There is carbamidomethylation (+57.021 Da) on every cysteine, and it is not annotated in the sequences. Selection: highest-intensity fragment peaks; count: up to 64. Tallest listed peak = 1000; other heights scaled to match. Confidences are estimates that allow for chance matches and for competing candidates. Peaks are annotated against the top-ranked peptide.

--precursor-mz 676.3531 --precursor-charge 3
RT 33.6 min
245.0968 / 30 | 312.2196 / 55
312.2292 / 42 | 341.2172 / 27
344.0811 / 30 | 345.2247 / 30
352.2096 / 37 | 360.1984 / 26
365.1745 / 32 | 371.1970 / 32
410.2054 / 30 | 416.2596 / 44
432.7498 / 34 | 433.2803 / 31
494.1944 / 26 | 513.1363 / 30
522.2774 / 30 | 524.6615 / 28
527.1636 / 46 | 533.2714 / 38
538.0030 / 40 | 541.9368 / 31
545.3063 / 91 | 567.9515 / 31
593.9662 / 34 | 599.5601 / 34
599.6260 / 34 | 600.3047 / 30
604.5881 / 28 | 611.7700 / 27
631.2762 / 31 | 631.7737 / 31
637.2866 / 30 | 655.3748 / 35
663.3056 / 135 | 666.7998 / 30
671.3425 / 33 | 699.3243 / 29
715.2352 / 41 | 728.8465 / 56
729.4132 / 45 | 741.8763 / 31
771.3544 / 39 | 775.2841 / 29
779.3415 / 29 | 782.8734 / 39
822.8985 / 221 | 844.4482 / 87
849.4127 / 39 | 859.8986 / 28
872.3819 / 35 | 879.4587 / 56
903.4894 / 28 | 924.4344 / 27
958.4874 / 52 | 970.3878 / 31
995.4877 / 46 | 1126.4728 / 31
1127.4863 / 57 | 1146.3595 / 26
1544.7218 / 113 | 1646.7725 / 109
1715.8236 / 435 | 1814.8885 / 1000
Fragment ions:
312.2292: b3
345.2247: y3
416.2596: y4
545.3063: y5
671.3425: y12^2
728.8465: y13^2
741.8763: b14^2
822.8985: y15^2
844.4482: y8
849.4127: y16-H2O^2
1715.8236: y16
1814.8885: y17
Assignment: LVVATSDRPEDDAIEAAVR (0.99)
Mods: none | Elemental formula: C85H143N25O32 | Error: +2.2 ppm | Bonds covered: 9 of 18 | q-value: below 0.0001 | Source protein: SpsF-related cytidylyltransferase (CCNA_02946, A0A0H3CBW8)

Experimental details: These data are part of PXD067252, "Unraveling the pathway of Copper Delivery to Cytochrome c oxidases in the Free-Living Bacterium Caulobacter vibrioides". Source organism: Caulobacter vibrioides NA1000. Conditions of this sample: strain: NA1000; material: whole cells. The proteins were cleaved with trypsin. The instrument in this experiment was timsTOF Pro.